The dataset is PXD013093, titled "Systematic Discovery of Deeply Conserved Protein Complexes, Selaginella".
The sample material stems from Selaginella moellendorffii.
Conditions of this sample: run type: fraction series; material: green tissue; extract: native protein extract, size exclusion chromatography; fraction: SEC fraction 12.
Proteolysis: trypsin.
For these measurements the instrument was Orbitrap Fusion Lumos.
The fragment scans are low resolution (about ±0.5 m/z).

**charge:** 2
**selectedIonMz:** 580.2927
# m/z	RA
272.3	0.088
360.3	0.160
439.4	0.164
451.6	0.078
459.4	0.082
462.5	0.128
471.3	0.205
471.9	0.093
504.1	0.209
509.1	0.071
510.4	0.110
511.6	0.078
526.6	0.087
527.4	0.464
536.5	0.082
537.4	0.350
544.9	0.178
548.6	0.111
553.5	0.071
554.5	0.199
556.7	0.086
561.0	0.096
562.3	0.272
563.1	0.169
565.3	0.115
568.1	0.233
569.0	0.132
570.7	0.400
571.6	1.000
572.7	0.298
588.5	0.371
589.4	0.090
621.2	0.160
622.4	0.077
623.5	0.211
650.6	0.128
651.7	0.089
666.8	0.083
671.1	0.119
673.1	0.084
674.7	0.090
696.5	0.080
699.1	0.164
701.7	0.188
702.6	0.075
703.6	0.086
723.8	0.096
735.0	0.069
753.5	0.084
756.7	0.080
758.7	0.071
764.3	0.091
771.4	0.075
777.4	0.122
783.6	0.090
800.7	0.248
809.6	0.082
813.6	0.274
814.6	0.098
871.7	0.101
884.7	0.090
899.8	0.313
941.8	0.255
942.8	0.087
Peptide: AFQYIGEFGK [almost certain, 99%]
PTMs: none | Formula: C56H78N12O15 | Monoisotopic mass: 1158.5710 Da | Cleavages seen: 6 of 9 | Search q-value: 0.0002 | Observed mass: 1158.571 Da
Matched peaks:
537.4: y5
650.6: y6
813.6: y7
941.8: y8
544.9: y9^2
510.4: b4
623.5: b5
809.6: b7
571.6: precursor-H2O^2
814.6: y7 isotope
942.8: y8 isotope